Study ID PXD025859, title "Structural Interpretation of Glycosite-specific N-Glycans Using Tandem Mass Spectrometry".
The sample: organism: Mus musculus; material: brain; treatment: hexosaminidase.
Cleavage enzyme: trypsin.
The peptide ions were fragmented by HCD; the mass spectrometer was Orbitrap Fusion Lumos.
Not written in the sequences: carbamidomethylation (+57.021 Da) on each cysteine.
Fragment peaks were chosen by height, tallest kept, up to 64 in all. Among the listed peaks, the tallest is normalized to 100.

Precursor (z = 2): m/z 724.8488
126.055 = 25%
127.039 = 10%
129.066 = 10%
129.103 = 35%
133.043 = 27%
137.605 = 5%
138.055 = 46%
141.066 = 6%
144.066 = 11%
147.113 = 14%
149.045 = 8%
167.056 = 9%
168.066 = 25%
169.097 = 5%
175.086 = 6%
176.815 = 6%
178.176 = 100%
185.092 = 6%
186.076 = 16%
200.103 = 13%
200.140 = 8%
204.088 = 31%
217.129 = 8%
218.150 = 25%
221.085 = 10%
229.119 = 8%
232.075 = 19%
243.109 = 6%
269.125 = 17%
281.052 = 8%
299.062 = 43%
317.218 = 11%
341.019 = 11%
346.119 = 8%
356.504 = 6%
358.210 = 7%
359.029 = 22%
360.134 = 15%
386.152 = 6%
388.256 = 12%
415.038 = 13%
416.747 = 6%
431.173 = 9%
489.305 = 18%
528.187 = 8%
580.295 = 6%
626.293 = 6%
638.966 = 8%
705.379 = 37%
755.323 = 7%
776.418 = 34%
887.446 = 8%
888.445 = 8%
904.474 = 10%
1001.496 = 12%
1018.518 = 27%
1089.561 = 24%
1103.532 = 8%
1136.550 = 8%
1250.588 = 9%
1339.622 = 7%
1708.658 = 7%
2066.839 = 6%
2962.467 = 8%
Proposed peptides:
- AGACANQASETAVAK: 0.99
Modifications: only the fixed ones
Chemical formula: C57H97N19O23S
Theoretical neutral mass: 1447.6725 Da
Bond coverage: 12 of 14
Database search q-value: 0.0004
Measured neutral mass: 1447.683 Da
Order taken from the database: A1-G2, S9-E10
Assignments: [(147.113, "y1"), (218.150, "y2"), (317.218, "y3"), (388.256, "y4"), (489.305, "y5"), (705.379, "y7"), (776.418, "y8"), (904.474, "y9"), (1018.518, "y10"), (1089.561, "y11"), (129.066, "b2"), (200.103, "b3"), (360.134, "b4"), (431.173, "b5"), (129.103, "y1-H2O"), (200.140, "y2-H2O"), (887.446, "y9-NH3"), (1001.496, "y10-NH3"), (528.187, "b6-NH3"), (346.119, "int(CAN)"), (133.043, "C(cam) immonium"), (888.445, "y9-NH3 isotope")]